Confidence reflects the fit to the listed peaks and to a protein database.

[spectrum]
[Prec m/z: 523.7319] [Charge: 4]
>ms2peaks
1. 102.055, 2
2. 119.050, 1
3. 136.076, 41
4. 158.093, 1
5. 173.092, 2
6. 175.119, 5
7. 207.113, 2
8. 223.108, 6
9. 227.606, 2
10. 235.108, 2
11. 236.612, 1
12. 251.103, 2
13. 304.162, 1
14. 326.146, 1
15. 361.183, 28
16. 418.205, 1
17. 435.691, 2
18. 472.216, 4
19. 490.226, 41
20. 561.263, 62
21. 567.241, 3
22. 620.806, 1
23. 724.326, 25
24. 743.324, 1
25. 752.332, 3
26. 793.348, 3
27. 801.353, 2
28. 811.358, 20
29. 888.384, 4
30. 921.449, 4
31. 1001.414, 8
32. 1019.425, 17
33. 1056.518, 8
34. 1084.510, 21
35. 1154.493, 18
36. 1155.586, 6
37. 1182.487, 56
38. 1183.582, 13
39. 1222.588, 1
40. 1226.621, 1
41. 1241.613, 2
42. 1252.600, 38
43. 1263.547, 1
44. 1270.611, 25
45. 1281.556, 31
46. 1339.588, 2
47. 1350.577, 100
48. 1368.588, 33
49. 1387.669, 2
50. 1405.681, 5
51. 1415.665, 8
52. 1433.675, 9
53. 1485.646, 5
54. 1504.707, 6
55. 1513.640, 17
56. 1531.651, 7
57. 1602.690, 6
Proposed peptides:
  RS[Phospho]SRPHSMYVSYAEGER (60%)
  RSS[Phospho]RPHSMYVSYAEGER (40%)
These differ only in where the modification sits.
Protein: Uncharacterized protein (A0A913XQA7)
Residues: 2652-2668
Organism: Exaiptasia diaphana
Measured neutral mass: 2090.898 Da
Labelled peaks, taking the likeliest candidate: 102.06 imm E, 136.08 imm Y, 158.09 y1-NH3, 175.12 y1, 207.11 int(YA-CO), 223.11 int(SY-CO), 235.11 int(YA), 236.61 y4-H2O++, 251.10 int(SY), 304.16 y2, 361.18 y3, 435.69 b7-H2O++, 472.22 y4-H2O, 490.23 y4, 561.26 y5, 567.24 b4, 724.33 y6, 793.35 y7-H2O, 801.35 b6, 811.36 y7, 888.38 b7, 921.45 b8-H3PO4, 1001.41 b8-H2O, 1019.43 b8, 1084.51 b9-H3PO4, 1154.49 a9, 1182.49 b9, 1183.58 b10-H3PO4, 1263.55 b10-H2O, 1270.61 b11-H3PO4, 1281.56 b10, 1350.58 b11-H2O, 1368.59 b11, 1433.68 b12-H3PO4, 1504.71 b13-H3PO4, 1513.64 b12-H2O, 1531.65 b12, 1602.69 b13

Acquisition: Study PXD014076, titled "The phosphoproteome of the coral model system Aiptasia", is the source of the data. The sample originates from Exaiptasia diaphana. Sample conditions: material: whole anemones; extract: TiO2 phosphopeptide enrichment after high pH fractionation. Protease for the digest: trypsin. Peaks come from MaxQuant's processed lists, in which most multiply charged fragments are given as 1+.